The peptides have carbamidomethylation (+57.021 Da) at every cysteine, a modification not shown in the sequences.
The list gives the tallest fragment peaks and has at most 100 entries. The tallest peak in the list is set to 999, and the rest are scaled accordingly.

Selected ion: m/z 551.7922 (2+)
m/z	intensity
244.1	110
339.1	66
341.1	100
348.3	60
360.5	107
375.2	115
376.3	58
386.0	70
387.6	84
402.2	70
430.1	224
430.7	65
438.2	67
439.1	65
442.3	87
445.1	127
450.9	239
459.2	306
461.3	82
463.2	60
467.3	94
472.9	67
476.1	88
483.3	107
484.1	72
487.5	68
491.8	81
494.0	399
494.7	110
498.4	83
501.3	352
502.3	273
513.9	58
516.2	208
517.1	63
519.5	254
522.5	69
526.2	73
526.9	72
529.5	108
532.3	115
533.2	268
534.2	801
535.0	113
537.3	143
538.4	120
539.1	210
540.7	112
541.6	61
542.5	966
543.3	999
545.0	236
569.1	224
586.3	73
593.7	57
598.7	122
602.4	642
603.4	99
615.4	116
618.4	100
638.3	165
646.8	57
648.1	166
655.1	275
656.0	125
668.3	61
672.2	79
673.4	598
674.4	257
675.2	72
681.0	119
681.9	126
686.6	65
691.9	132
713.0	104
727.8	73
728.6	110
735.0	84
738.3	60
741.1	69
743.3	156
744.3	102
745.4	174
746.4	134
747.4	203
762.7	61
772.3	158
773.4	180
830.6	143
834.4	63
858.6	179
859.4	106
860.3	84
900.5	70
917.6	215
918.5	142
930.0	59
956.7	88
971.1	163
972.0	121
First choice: DSQVAGGILDK
Assignment confidence: very strong
Modified residues: none; Chemical formula: C46H79N13O18; Theoretical neutral mass: 1101.5666 Da; Precursor error: +2.9 ppm; Intensity explained: 25%; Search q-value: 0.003; Stretches of unproven order: D1-S2, Q3-V4, G6-I8, L9-K11
Fragment assignments: 375.2: y3, 602.4: y6, 673.4: y7, 900.5: y9, 450.9: y9^2, 430.1: b4, 501.3: b5, 244.1: y2-18, 483.3: b5-18, 402.2: a4, 543.3: p-18^2, 603.4: y6 13C, 674.4: y7 13C

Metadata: Organism: Ceratopteris richardii. The sample: run type: fraction series; material: frond extract; extract: native extract, size exclusion chromatography. Proteins were digested with trypsin. Run on Orbitrap Fusion. Fragment masses are of low resolution, good to about 0.5 m/z.